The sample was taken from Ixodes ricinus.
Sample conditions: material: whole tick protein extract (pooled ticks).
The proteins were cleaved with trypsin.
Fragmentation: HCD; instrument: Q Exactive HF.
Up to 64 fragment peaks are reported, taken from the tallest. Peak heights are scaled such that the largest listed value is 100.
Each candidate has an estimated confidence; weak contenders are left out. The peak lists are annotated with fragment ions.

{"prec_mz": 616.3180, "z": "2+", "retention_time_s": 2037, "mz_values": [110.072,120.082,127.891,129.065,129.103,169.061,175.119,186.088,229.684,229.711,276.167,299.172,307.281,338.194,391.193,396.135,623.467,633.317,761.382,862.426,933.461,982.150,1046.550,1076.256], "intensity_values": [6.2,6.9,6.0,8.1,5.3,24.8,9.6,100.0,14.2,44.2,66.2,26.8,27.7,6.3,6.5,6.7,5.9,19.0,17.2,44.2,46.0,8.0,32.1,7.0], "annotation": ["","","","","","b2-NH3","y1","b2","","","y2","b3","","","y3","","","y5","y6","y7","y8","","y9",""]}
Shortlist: {"GQLATQLEDTR": "99%"}
Chemical formula: C50H86N16O20
Calculated mass: 1230.6204 Da
Precursor mass error: +0.8 ppm
Cleavages seen: 8 of 10
Observed mass: 1230.621 Da
Order not shown by the fragments: G1-Q2, L7-E8